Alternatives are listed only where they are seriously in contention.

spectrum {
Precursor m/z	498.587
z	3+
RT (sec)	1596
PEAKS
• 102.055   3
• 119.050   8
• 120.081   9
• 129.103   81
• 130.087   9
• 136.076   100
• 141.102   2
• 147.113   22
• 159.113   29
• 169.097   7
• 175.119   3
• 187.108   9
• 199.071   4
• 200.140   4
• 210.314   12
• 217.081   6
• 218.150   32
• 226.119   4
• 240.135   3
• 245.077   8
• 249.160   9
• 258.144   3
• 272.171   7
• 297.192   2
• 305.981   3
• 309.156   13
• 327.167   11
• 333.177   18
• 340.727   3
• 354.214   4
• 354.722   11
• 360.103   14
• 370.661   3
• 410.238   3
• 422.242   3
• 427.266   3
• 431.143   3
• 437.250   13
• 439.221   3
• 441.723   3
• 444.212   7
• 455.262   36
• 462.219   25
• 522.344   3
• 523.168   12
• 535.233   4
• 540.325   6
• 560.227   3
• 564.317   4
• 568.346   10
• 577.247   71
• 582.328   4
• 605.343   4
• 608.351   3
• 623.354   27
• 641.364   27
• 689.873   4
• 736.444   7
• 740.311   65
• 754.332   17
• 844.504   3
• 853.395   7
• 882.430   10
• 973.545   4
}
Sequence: SVKPAGTIYN[Deamidated]EDAK
Posterior probability: 99%
Elemental formula: C65H104N16O24 | Backbone bonds with an ion: 8 of 13 | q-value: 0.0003 | Measured neutral mass: 1492.739 Da | Residues the ladder does not order: S1-V2, K3-T7
Matched peaks: Imm-E at 102.055, y1-H2O at 129.103, y1-NH3 at 130.087, Imm-Y at 136.076, y1 at 147.113, a2 at 159.113, b2-H2O at 169.097, b2 at 187.108, y2-H2O at 200.140, int(N[Deamidated]E-CO) at 217.081, y2 at 218.150, int(PAG) at 226.119, int(N[Deamidated]E) at 245.077, b3-H2O at 297.192, int(PAGT) at 327.167, y3 at 333.177, int(KPAG) at 354.214, int(N[Deamidated]ED) at 360.103, y6^2+ at 370.661, int(N[Deamidated]EDA) at 431.143, y4-H2O at 444.212, y4 at 462.219, int(YN[Deamidated]ED) at 523.168, y5-NH3 at 560.227, y5 at 577.247, b7-H2O at 623.354, b7 at 641.364, b8-H2O at 736.444, y6 at 740.311, y7 at 853.395

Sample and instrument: Sample species: Clostridioides difficile 630. Spore protein pellets in 8 M urea/100 mM NH4HCO3, sonicated, reduced (TCEP), alkylated (iodoacetamide), digested with Lys-C then trypsin, C18 desalted; nLC-1000 coupled to Q Exactive HF, DDA. The sample: strain: 630; material: spores; extract: total spore proteins, urea 8 M. Protease: trypsin. MS2 spectra: HCD, acquired on Q Exactive HF.